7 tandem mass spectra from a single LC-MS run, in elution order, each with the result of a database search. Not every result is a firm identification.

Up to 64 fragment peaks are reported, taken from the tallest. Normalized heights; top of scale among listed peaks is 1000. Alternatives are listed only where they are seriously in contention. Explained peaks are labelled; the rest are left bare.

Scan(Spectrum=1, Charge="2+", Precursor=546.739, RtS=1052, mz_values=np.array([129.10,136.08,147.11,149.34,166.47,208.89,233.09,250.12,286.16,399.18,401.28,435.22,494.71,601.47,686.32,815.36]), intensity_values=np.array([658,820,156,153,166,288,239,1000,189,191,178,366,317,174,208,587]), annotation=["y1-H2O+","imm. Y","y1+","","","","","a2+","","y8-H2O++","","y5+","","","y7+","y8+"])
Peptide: NYENHSSGGK
Confidence: probable

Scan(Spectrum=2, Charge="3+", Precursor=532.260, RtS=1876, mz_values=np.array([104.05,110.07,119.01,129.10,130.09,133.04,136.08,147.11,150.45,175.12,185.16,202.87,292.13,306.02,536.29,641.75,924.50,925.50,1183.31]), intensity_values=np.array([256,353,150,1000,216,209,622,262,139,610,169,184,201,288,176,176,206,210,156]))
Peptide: not identified

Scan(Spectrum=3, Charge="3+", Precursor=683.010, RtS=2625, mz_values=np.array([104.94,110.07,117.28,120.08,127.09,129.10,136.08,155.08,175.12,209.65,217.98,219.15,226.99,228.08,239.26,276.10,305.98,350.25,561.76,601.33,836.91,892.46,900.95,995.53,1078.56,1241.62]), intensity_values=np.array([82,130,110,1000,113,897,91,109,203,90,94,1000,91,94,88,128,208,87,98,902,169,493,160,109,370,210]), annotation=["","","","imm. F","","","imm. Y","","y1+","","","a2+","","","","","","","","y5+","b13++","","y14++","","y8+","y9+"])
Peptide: FVQDTSKYWYKPEISR
Confidence: probable

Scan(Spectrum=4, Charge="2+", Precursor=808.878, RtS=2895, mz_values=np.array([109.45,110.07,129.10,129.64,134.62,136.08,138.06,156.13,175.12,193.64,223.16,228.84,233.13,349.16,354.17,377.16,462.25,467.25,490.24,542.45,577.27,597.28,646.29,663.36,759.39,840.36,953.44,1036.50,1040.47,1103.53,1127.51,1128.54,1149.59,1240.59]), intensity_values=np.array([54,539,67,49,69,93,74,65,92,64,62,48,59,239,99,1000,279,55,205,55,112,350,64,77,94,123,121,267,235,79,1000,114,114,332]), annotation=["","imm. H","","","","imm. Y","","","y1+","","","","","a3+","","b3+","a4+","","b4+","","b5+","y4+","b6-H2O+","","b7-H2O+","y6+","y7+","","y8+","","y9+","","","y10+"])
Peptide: [Gln->pyro-Glu]-QQHLSSLQDYMQR
Confidence: secure

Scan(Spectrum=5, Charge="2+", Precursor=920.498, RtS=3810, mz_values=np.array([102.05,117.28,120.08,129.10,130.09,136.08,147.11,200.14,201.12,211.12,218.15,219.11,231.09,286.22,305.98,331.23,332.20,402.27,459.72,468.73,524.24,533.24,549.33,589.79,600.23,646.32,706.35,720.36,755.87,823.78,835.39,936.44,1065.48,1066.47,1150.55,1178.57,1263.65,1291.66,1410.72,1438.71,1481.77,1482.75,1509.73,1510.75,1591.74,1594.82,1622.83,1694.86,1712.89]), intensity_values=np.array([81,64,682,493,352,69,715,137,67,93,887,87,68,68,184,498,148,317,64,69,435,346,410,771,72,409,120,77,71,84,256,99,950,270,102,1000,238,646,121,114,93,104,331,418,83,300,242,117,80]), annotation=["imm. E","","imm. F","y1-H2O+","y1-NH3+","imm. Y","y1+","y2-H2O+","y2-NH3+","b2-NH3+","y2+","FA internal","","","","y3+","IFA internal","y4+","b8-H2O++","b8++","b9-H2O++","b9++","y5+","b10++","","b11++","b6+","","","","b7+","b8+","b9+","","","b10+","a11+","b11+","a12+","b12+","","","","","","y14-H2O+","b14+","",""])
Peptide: ARESYVETELIFALAK
Confidence: favoured
Not ruled out: GRESYIETELIFALAK - outside chance

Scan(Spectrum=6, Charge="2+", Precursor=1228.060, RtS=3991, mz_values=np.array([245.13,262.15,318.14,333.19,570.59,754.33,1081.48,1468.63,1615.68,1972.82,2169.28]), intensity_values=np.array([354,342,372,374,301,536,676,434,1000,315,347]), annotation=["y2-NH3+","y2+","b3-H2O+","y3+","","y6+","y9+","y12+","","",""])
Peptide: FSTM[Oxidation]PFLFC[Carbamidomethyl]NINNVC[Carbamidomethyl]NFASR
Confidence: probable

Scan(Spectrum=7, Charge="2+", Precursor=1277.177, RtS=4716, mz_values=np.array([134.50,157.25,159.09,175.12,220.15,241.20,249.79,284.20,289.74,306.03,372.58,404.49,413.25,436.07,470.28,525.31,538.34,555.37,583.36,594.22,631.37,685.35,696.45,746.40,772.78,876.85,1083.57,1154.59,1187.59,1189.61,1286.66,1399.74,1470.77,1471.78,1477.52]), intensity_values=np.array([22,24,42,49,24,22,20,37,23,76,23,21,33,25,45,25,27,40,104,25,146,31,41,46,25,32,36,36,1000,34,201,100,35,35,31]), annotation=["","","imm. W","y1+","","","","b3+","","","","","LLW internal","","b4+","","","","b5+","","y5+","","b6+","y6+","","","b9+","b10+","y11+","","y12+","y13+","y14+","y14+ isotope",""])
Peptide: GLLWLLEEEALVPGASEDTLLER
Confidence: secure

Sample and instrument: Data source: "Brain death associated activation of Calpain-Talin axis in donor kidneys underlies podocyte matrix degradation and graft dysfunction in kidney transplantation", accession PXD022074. Source species: Homo sapiens. Recorded for this sample: run type: fraction series; material: kidney cortex biopsy, pooled; fraction: gel slice 05. The proteins had been digested by trypsin. The spectra were recorded on Q Exactive HF.